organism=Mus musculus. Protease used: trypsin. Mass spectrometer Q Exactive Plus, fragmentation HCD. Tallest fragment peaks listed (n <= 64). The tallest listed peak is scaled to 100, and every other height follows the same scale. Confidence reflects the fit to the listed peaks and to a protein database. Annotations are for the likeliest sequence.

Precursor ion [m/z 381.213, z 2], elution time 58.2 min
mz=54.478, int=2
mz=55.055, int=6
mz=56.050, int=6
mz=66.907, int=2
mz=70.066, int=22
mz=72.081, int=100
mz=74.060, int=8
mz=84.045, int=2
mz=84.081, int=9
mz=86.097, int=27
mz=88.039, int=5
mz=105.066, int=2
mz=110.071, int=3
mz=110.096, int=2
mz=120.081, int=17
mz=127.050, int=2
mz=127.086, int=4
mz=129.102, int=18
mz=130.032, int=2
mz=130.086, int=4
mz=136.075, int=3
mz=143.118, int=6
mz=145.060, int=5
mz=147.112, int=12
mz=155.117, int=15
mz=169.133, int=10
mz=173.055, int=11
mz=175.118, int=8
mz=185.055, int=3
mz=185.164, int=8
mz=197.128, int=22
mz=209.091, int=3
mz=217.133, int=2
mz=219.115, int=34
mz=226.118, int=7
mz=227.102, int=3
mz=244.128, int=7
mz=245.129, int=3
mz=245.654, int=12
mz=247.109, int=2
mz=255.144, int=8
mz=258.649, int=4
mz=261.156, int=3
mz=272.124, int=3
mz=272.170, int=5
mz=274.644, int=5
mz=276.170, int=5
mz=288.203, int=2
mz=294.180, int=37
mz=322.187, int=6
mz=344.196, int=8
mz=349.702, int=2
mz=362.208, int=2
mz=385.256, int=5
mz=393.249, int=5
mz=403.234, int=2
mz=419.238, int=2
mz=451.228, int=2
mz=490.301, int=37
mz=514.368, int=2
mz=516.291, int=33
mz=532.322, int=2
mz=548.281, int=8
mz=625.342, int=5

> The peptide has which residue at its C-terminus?
That is lysine (K).

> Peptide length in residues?
Residues: 7.

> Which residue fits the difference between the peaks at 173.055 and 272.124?
Observed 99.069, residue mass 99.068, matched to valine (V).

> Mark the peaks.
70.066 → imm P
72.081 → imm V
84.081 → imm K-NH3
88.039 → a1
120.081 → imm F
129.102 → y1-H2O
130.086 → y1-NH3
145.060 → a2
147.112 → y1
169.133 → int VP-CO
173.055 → b2
197.128 → int VP
244.128 → a3
245.654 → y4²⁺
272.124 → b3
276.170 → y2-H2O
294.180 → y2
344.196 → int PVF
393.249 → y3
490.301 → y4

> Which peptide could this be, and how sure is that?
- DGVPVFK (confidence 99%)

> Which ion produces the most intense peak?
The m/z 72.081 peak is imm V, meaning the immonium ion of valine.

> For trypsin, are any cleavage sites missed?
None present.

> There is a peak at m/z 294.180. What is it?
mz=294.180; ion=y2; description=the last 2 residues (FK), charge 1+

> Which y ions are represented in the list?
y1, y2, y3 and y4.